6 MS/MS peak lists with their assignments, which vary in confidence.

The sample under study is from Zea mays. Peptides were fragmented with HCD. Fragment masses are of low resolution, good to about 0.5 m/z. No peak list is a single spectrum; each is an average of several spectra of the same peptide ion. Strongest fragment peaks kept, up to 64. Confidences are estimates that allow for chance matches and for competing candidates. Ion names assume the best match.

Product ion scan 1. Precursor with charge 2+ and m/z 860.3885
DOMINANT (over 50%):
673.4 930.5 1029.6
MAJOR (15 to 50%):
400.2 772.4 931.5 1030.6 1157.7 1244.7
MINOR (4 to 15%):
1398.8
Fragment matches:
400.2  y4
673.4  y7 +GSE
772.4  y8 +V
930.5  y10 +SA
1029.6  y11 +V
1157.7  y12 +Q
1244.7  y13 +S
1398.8  y15 +PG
931.5  y10 iso1
1030.6  y11 iso1
First choice: PGS[+79.9663]PGSQVSAVGSEGAPR (90%)
Modified residues: phosphorylation on S3
Monoisotopic mass: 1718.7625 Da
Backbone bonds with an ion: 8 of 17
Order not fixed by the main ion series: P1-S3, P4-G5, S9-A10, G12-E14, G15-R18

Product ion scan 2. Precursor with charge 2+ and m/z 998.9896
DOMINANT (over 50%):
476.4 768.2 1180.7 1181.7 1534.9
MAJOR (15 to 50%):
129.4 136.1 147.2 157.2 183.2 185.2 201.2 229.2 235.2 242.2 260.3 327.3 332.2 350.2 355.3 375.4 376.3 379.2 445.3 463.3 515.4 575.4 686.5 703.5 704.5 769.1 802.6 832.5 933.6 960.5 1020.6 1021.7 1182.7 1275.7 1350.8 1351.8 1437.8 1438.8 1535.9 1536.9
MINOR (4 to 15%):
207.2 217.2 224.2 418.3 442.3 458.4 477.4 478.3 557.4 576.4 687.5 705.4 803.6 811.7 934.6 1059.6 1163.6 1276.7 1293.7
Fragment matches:
147.2  y1 +K
260.3  y2 +L
375.4  y3 +D
476.4  y4 +T
575.4  y5 +V
703.5  y6 +Q
802.6  y7 +V
933.6  y8 +M
1020.6  y9 +S
1180.7  y10 +C[+57.0215]
1293.7  y11 +I
1350.8  y12 +G
1437.8  y13 +S
1534.9  y14 +P
768.2  y14++
811.7  y15++ +S
229.2  b2 +LD
376.3  b3 +F
463.3  b4 +S
242.2  y2-H2O
458.4  y4-H2O
557.4  y5-H2O
1163.6  y10-NH3
445.3  b4-H2O
201.2  a2
686.5  y6-NH3 or b7-H2O
477.4  y4 iso1
576.4  y5 iso1
803.6  y7 iso1
934.6  y8 iso1
1021.7  y9 iso1
1181.7  y10 iso1
1351.8  y12 iso1
1438.8  y13 iso1
1535.9  y14 iso1
First choice: LDFSPSGIC[+57.0215]SMVQVTDLK (99%)
Modified residues: carbamidomethylation on C9
Monoisotopic mass: 1995.9645 Da
Backbone bonds with an ion: 16 of 17
Order not fixed by the main ion series: L1-D2

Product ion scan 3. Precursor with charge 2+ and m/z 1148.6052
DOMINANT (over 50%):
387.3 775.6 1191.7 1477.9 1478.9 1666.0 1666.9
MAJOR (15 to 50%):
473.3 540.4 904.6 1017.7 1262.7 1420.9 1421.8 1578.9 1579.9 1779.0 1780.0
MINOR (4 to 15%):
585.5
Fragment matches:
775.6  y8
904.6  y9 +E
1017.7  y10 +L
1191.7  y12 +SS
1262.7  y13 +A
1420.9  y15 +GT
1477.9  y16 +G
1578.9  y17 +T
1666.0  y18 +S
1779.0  y19 +I
387.3  b4-H2O
1421.8  y15 iso1
1478.9  y16 iso1
1579.9  y17 iso1
1666.9  y18 iso1
1780.0  y19 iso1
First choice: LGFSIISTGGTASSLEASGVNVTK (90%)
Modified residues: none
Monoisotopic mass: 2295.1958 Da
Backbone bonds with an ion: 10 of 23
Order not fixed by the main ion series: L1-I5, G10-T11, A17-K24

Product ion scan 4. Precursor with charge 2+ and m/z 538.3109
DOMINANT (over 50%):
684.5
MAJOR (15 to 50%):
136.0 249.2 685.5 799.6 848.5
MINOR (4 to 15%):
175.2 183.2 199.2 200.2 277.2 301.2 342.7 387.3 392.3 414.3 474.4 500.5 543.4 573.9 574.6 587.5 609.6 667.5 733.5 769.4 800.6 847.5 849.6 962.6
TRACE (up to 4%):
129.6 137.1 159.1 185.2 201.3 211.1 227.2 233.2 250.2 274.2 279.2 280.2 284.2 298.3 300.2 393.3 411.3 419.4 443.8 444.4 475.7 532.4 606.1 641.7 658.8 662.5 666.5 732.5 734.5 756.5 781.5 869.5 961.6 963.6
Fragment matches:
175.2  y1 +R
274.2  y2 +V
387.3  y3 +L
474.4  y4 +S
587.5  y5 +L
684.5  y6 +P
342.7  y6++
799.6  y7 +D
962.6  y8 +Y
277.2  b2 +LY
392.3  b3 +D
666.5  y6-H2O
667.5  y6-NH3
781.5  y7-H2O
249.2  a2
136.0  imm(Y)
685.5  y6 iso1
800.6  y7 iso1
963.6  y8 iso1
First choice: LYDPLSLVR (99%)
Modified residues: none
Monoisotopic mass: 1074.6073 Da
Backbone bonds with an ion: 8 of 8
Order not fixed by the main ion series: none

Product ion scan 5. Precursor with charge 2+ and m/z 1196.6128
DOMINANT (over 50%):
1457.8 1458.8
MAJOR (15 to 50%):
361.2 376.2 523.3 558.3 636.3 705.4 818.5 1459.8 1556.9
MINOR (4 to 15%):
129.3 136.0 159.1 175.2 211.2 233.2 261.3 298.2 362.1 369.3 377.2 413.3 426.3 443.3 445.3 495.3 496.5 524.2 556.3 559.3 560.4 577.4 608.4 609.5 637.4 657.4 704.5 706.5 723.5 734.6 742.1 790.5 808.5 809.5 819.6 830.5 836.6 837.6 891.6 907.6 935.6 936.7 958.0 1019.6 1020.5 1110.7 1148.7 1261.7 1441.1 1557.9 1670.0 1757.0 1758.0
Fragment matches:
175.2  y1 +R
361.2  y2 +W
577.4  y4 +TD
891.6  y8
1019.6  y10 +GA
1148.7  y11 +E
1261.7  y12 +I
1457.8  y14 +PV
1556.9  y15 +V
1670.0  y16 +L
1757.0  y17 +S
261.3  b2 +PY
376.2  b3 +D
523.3  b4 +F
636.3  b5 +L
723.5  b6 +S
836.6  b7 +L
560.4  y4-NH3
705.4  b6-H2O
818.5  b7-H2O
233.2  a2
495.3  a4
608.4  a5
808.5  a7
907.6  a8
159.1  imm(W)
362.1  y2 iso1
377.2  b3 iso1
524.2  b4 iso1
637.4  b5 iso1
706.5  b6-H2O iso1
819.6  b7-H2O iso1
1020.5  y10 iso1
1458.8  y14 iso1
1557.9  y15 iso1
1758.0  y17 iso1
First choice: PYDFLSLVPVIEGAGGSITDWR (99%)
Modified residues: none
Monoisotopic mass: 2391.2111 Da
Backbone bonds with an ion: 14 of 21
Order not fixed by the main ion series: P1-Y2, P9-V10, G13-A14, G15-I18, T19-D20

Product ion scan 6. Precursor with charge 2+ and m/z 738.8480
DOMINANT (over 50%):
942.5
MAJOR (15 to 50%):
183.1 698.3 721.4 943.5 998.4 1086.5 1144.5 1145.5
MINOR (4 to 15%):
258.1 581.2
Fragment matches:
942.5  y8
1144.5  y10 +SD
943.5  y8 iso1
1145.5  y10 iso1
First choice: M[+15.9949]GQSDPILEDEVK (60%)